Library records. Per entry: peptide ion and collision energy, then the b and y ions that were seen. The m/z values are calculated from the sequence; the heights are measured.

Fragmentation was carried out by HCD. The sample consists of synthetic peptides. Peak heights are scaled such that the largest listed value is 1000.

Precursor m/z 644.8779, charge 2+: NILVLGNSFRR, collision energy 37
228.134 [1000](b2) 175.119 [890](y1) 341.218 [490](b3) 340.185 [440](y5++) 531.314 [210](y9++) 736.385 [210](y6) 849.469 [200](y7) 1061.621 [90](y9) 425.238 [80](y7++) 948.537 [80](y8)

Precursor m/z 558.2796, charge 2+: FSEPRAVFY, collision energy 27
752.409 [1000](y6) 787.410 [960](b7) 934.478 [820](b8) 182.081 [670](y1) 329.150 [590](y2) 881.452 [440](y7) 968.484 [440](y8) 235.108 [270](b2) 394.208 [120](b7++) 467.743 [100](b8++)
364.150 [60](b3) 688.341 [50](b6) 376.708 [20](y6++) 617.304 [20](b5) 655.356 [20](y5) 484.745 [10](y8++)

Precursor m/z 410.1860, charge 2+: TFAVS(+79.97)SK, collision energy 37
234.145 [1000](y2) 147.113 [970](y1) 249.123 [520](b2) 571.249 [150](y5) 320.160 [60](b3) 401.143 [60](y3) 500.212 [50](y4)

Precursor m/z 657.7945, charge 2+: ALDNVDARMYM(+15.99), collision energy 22
802.322 [1000](y6) 166.053 [890](y1) 1130.460 [580](y9) 1149.536 [340](b10) 513.267 [230](b5) 575.271 [220](b10++) 565.734 [210](y9++) 329.117 [190](y2) 185.128 [180](b2) 687.295 [180](y5)
414.198 [170](b4) 901.391 [170](y7) 300.155 [150](b3) 1015.434 [130](y8) 460.157 [110](y3)

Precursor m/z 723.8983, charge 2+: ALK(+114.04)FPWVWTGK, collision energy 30
873.462 [1000](y7) 1020.530 [620](y8) 427.266 [510](b3) 491.261 [260](y4) 574.335 [210](b4) 631.838 [190](y9++) 305.182 [120](y3) 590.330 [110](y5) 1262.668 [90](y9) 204.134 [80](y2)
688.380 [60](y10++) 776.409 [60](y6) 185.128 [50](b2) 956.535 [50](b7) 147.113 [20](y1) 437.235 [10](y7++) 1142.615 [10](b8) 1243.662 [10](b9)

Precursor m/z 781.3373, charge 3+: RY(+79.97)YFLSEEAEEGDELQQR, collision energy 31
845.411 [1000](y7) 823.354 [600](b5) 974.454 [530](y8) 1039.428 [450](b7) 1168.471 [430](b8) 1103.496 [310](y9) 673.363 [300](y5) 544.320 [280](y4) 431.236 [270](y3) 788.390 [240](y6)
1239.508 [210](b9) 303.178 [200](y2) 710.270 [200](b4) 584.739 [160](b8++) 1174.533 [160](y10) 175.119 [150](y1) 1368.551 [150](b10) 910.386 [140](b6) 620.258 [80](b9++) 455.697 [70](b6++)
563.201 [60](b3)

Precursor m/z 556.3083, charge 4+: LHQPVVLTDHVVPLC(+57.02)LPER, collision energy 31
401.214 [1000](y3) 669.880 [670](b12++) 251.150 [340](b2) 379.209 [330](b3) 514.298 [330](y4) 674.329 [330](y5) 620.346 [320](b11++) 175.119 [170](y1) 570.812 [170](b10++) 774.948 [120](b14++)
201.111 [100](y3++) 884.466 [60](y7) 718.406 [50](b13++) 1338.753 [50](b12) 304.162 [40](y2) 575.330 [40](b5) 1239.684 [40](b11) 442.737 [30](y7++) 787.413 [30](y6) 854.964 [30](b15++)
983.534 [30](y8) 1003.557 [30](b9) 257.653 [20](y4++) 288.169 [20](b5++) 337.668 [20](y5++) 479.273 [10](b13+++) 824.448 [10](y14++) 1140.616 [10](b10)

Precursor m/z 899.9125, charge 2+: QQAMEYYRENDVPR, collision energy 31
371.240 [1000](y3) 1428.585 [700](b11) 272.172 [220](y2) 175.119 [120](y1) 606.294 [80](y9++) 1527.653 [80](b12) 600.310 [60](y5) 729.353 [50](y6) 1199.515 [50](b9) 257.124 [40](b2)
486.267 [40](y4) 328.162 [30](b3) 714.796 [30](b11++) 835.883 [30](y13++) 1313.558 [30](b10) 1624.706 [30](b13) 736.335 [20](y11++)

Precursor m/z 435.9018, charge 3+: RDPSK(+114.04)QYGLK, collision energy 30
272.135 [1000](b2) 480.282 [390](y4) 517.785 [330](y8++) 147.113 [290](y1) 608.340 [260](y5) 317.218 [240](y3) 456.220 [160](b4) 850.478 [70](y6) 260.197 [60](y2) 369.188 [50](b3)
349.683 [40](b5++) 698.358 [40](b5) 937.510 [40](y7) 304.674 [30](y5++) 413.712 [30](b6++) 826.417 [30](b6)